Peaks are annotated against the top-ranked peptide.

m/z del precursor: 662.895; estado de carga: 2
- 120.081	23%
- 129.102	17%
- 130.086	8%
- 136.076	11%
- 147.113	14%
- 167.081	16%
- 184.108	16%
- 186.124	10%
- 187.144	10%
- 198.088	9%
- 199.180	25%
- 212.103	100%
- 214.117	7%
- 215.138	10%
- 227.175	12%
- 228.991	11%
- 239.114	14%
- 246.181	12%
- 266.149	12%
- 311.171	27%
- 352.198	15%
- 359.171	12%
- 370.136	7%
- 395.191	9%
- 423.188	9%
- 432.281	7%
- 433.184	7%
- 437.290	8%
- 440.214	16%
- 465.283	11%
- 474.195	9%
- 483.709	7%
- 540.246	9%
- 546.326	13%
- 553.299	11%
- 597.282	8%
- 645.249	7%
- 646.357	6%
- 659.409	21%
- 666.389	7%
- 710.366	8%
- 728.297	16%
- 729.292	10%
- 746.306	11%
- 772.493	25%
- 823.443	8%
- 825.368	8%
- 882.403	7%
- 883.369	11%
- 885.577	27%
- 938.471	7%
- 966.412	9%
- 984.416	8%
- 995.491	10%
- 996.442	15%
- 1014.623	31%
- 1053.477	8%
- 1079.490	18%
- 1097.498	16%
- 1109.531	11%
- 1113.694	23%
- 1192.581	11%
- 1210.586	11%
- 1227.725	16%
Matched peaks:
- 212.10: b2
- 1014.62: y9
- 885.58: y8
- 311.17: b3
- 199.18: int LI-CO
- 772.49: y7
- 1113.69: y10
- 659.41: y6
- 129.10: y1-H2O
- 440.21: b4
- 184.11: a2
- 1227.73: y11
- 147.11: y1
- 546.33: y5
- 227.18: int LI
- 246.18: y2
- 553.30: b5
- 186.12: int NV-CO
- 423.19: b4-NH3
- 130.09: y1-NH3
- 666.39: b6
- 214.12: int NV
- 432.28: y4
Sequence: PNVELILNSVVK (99%)
Modifications: none; Elemental formula: C60H105N15O18; Calculated monoisotopic mass: 1323.7762 Da; Cleavages seen: 10 of 11; Residues whose order the peaks leave open: S9-V10

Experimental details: Digestion of the proteins employed trypsin. MS/MS on Orbitrap Exploris 480, fragmentation by HCD.